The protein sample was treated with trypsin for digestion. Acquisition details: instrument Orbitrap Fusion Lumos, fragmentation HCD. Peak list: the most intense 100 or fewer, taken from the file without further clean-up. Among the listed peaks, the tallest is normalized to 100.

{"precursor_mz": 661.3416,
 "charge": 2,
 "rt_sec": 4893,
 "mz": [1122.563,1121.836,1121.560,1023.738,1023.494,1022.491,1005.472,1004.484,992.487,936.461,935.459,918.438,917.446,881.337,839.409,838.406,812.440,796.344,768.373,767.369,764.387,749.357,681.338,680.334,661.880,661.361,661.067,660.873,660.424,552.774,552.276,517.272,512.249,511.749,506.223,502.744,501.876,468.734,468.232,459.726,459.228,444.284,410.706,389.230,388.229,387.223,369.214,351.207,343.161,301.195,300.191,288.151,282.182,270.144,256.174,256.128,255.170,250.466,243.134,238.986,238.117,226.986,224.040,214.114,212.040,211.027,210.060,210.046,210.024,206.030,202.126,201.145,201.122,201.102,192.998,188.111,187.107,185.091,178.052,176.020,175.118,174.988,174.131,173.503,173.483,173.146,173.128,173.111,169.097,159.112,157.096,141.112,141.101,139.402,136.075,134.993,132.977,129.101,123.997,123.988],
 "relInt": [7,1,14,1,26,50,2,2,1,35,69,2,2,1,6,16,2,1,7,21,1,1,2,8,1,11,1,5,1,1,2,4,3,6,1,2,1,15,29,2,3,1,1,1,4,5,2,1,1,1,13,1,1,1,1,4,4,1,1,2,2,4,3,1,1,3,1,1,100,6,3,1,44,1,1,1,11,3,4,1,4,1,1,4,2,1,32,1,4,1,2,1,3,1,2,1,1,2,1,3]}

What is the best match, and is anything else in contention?
SLVSPASYENVR (prob. 0.99)

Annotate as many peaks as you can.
[(935.459, "y8"), (1022.491, "y9"), (201.122, "b2"), (936.461, "y8 13C"), (173.128, "a2"), (468.232, "y8++"), (1023.494, "y9 13C"), (767.369, "y6"), (838.406, "y7"), (468.734, "y8++ 13C"), (1121.560, "y10"), (300.191, "b3"), (187.107, "internal VS"), (680.334, "y5"), (768.373, "y6 13C"), (1122.563, "y10 13C"), (511.749, "y9++"), (839.409, "y7 13C"), (387.223, "b4"), (169.097, "internal PA"), (256.128, "internal SPA"), (175.118, "y1"), (517.272, "y4"), (459.228, "y8-H2O++"), (512.249, "y9++ 13C"), (185.091, "internal SP"), (141.101, "internal PA-CO"), (202.126, "b2 13C"), (157.096, "internal SP-CO"), (502.744, "y9-H2O++"), (369.214, "b4-H2O"), (681.338, "y5 13C"), (238.117, "internal SPA-H2O"), (136.075, "immonium Y"), (459.726, "y8-H2O++ 13C"), (552.276, "y10-H2O++"), (918.438, "y8-NH3"), (1005.472, "y9-NH3"), (1004.484, "y9-H2O"), (917.446, "y8-H2O"), (301.195, "b3 13C"), (159.112, "internal VS-CO"), (343.161, "internal ENV"), (282.182, "b3-H2O"), (552.774, "y10-H2O++ 13C"), (410.706, "y7-H2O++"), (749.357, "y6-H2O"), (188.111, "internal VS 13C"), (256.174, "y2-H2O"), (506.223, "internal YENV")]

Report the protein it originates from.
Ras-related C3 botulinum toxin substrate 2 (Rac2, Q05144), residues 83 to 94.